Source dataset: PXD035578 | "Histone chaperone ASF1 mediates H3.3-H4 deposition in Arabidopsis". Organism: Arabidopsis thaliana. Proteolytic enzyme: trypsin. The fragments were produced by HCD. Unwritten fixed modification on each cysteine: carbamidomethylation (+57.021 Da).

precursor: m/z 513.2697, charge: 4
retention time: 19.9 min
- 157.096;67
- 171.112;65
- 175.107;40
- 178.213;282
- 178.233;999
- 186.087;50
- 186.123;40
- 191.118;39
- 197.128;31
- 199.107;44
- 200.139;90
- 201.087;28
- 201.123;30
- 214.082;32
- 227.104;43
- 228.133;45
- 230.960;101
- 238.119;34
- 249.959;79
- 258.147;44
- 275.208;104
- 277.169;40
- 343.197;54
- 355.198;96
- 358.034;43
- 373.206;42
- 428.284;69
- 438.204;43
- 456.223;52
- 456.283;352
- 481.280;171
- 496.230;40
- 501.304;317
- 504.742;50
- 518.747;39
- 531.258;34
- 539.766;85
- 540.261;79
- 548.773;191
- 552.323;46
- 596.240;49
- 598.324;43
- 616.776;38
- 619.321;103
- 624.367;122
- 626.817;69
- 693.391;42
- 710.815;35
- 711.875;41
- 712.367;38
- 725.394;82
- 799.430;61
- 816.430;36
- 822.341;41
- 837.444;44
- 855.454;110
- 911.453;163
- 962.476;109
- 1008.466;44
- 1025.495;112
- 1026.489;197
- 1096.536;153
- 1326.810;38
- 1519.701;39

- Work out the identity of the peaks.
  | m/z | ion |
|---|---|
| 456.283 | b4 |
| 501.304 | y4 |
| 548.773 | y10²⁺ |
| 911.453 | y8 |
| 1096.536 | y10 |
| 624.367 | b6 |
| 1025.495 | y9 |
| 855.454 | b9 |
| 275.208 | y2 |
| 355.198 | int. PEK |
| 539.766 | y10-H2O²⁺ |
| 725.394 | y6 |
| 540.261 | y10-NH3²⁺ |
| 626.817 | y12²⁺ |
| 428.284 | a4 |
| 343.197 | b3 |
| 504.742 | y9-NH3²⁺ |
| 228.133 | int. GVA |
| 1008.466 | y9-NH3 |
| 837.444 | b9-H2O |
| 693.391 | b7-H2O |
| 277.169 | b5²⁺ |

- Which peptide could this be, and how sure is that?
  KVDLPASSGVANGESHPEKK (prob. 99%)

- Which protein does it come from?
  U1-type domain-containing protein (Q8LFS1), residues 156 to 175; number of other genes with the same peptide: 2.

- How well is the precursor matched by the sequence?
  The error is +0.3 ppm, given a calculated m/z of 513.2695.